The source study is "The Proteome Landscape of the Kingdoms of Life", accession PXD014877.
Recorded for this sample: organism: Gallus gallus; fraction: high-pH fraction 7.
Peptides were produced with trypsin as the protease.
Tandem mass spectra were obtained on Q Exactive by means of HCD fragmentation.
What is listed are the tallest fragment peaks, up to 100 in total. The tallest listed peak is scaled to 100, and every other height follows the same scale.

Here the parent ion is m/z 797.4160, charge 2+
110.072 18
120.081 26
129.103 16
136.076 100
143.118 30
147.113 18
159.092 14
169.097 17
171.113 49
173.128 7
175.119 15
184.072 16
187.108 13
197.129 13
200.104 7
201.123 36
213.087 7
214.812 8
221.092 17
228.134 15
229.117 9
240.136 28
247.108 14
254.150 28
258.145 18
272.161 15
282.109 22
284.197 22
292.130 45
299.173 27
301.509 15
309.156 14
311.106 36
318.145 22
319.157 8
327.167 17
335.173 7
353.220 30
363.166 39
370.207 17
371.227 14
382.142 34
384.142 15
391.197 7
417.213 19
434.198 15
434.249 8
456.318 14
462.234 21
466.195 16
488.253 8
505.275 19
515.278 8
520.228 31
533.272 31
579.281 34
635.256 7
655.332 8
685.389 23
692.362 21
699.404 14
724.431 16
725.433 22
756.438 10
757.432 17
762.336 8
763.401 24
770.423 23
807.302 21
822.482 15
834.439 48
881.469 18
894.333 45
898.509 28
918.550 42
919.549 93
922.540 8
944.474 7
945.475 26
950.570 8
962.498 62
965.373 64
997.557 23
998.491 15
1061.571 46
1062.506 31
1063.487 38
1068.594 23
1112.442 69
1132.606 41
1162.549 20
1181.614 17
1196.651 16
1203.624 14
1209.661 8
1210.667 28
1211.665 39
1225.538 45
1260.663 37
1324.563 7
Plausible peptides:
1) VAYGAAVQAAILM(ox)GDK (99%)
Modifications: oxidation on M13
Molecular formula: C70H116N18O22S
Theoretical neutral mass: 1592.8232 Da
Mass error: -3.6 ppm
Matched intensity: 36%
Neutral mass: 1592.817 Da
Assigned peaks: y1-H2O at 129.103, immonium Y at 136.076, a2 at 143.118, y1 at 147.113, b2 at 171.113, internal-GAA at 200.104, internal-AYG at 292.130, internal-AVQ at 299.173, y3 at 319.157, internal-AYGA at 363.166, internal-AAVQ at 370.207, b4 at 391.197, b5 at 462.234, y4 at 466.195, a6 at 505.275, b6 at 533.272, y5 at 579.281, y6 at 692.362, y7-CH4SO at 699.404, y7 at 763.401, y8 at 834.439, y9-H2O at 944.474, y9-NH3 at 945.475, y9 at 962.498, b11-H2O at 997.557, y10 at 1061.571, y11 at 1132.606, y12 at 1203.624, y13 at 1260.663